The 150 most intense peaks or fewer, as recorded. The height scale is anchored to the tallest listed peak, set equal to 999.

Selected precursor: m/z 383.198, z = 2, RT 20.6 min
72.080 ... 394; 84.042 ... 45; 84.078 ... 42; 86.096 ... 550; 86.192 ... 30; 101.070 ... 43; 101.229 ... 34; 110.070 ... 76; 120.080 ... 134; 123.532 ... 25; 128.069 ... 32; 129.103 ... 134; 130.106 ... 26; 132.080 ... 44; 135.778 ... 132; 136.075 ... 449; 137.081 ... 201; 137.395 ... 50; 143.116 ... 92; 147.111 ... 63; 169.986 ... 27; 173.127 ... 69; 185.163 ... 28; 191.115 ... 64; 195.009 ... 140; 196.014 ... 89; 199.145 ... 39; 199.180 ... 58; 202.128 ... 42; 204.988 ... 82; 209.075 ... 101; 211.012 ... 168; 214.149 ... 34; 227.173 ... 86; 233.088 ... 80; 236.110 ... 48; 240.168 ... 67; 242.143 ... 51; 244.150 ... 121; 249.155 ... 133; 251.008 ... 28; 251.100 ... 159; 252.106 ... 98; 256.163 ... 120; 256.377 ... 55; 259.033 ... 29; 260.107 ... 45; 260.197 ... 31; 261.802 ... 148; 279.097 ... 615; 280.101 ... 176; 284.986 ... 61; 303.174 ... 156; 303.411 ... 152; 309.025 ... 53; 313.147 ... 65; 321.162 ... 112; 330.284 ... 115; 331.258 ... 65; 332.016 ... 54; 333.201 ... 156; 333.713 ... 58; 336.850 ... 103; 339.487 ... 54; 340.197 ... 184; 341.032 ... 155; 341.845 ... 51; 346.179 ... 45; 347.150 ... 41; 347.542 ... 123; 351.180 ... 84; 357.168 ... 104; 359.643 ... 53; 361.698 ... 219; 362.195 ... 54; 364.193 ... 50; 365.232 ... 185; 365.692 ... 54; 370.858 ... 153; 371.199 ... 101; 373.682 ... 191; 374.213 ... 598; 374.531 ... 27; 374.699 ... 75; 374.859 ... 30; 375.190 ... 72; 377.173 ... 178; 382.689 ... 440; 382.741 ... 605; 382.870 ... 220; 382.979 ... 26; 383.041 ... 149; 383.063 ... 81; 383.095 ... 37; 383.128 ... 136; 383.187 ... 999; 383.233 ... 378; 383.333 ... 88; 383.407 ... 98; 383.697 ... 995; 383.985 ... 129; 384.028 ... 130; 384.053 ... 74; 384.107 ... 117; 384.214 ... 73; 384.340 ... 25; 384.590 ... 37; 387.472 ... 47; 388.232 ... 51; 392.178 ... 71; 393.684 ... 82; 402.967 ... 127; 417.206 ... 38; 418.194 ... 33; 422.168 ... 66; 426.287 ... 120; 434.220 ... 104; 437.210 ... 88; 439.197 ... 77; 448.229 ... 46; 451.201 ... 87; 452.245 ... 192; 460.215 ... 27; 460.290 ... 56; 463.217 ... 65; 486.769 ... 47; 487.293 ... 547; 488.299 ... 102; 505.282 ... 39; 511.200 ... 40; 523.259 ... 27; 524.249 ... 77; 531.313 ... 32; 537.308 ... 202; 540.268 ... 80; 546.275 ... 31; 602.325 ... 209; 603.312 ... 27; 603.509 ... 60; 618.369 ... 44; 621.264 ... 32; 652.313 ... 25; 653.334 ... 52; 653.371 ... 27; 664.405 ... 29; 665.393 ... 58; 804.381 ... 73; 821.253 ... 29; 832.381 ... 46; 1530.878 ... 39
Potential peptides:
* YDIAAGR (confidence 75%)
Neutral mass: 764.381 Da
Assignments: 86.096 L/I immonium; 136.075 Y immonium; 244.150 y5 2+; 251.100 a2; 256.163 int. IAA; 279.097 b2; 280.101 b2 M+1; 303.174 y3; 364.193 a3; 374.213 y4; 392.178 b3; 463.217 b4; 487.293 y5; 488.299 y5 M+1; 602.325 y6

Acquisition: Species: Morus alba. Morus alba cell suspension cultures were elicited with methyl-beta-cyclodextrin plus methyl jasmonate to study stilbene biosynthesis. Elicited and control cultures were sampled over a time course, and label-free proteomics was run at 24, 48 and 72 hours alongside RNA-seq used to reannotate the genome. Sample details: material: suspension culture cells; extract: total protein, phenol extraction, tryptic digest. Protein digestion was performed with trypsin. The peptide ions were fragmented by CID; the mass spectrometer was 6550 iFunnel Q-TOF LC/MS.